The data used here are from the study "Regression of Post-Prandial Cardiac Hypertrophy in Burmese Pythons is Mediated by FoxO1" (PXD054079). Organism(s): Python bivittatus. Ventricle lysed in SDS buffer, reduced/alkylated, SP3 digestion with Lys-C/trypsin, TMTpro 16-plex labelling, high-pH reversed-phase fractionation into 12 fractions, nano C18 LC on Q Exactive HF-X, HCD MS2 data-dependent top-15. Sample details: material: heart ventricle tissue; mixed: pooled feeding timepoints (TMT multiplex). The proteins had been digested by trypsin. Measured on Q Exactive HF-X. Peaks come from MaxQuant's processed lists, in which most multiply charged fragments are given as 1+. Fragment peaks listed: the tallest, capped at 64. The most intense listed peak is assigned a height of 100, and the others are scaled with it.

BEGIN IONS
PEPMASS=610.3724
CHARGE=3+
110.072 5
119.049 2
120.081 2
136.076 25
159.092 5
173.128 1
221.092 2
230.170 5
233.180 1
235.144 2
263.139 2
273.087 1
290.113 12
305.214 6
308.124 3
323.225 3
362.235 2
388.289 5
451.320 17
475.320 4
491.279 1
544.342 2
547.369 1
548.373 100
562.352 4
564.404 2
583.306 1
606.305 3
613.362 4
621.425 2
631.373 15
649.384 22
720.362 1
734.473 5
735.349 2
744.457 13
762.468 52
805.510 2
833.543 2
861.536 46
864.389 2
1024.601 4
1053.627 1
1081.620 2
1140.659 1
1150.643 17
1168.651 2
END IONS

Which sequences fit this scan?
[+304.2071]-GLSSLVYGSIPK[+304.2071]
Estimated confidence: 0.99

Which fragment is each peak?
548.37 [y(2)]; 762.47 [b(5)]; 861.54 [b(6)]; 136.08 [Y immonium]; 649.38 [b(4)]; 451.32 [y(1)]; 1150.64 [b(9)-H2O]; 631.37 [b(4)-H2O]; 744.46 [b(5)-H2O]; 290.11 [YGS-H2O internal]; 305.21 [intact tag]; 734.47 [a(5)]; 475.32 [b(2)]; 562.35 [b(3)]; 1024.60 [b(7)]; 308.12 [YGS internal]; 221.09 [YG internal]; 833.54 [a(6)]; 805.51 [y(5)]; 362.24 [b(1)]; 1081.62 [b(8)]; 1168.65 [b(9)]; 235.14 [VY-CO internal]; 263.14 [VY internal]; 544.34 [b(3)-H2O]; 1053.63 [a(8)]; 1140.66 [a(9)]

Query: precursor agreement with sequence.
We calculate m/z 610.3725, so the error is -0.1 ppm.

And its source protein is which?
Citrate transport protein (SLC25A1, A0A9F3QUP3), residues 79 to 90.

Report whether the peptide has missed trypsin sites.
Count: 0.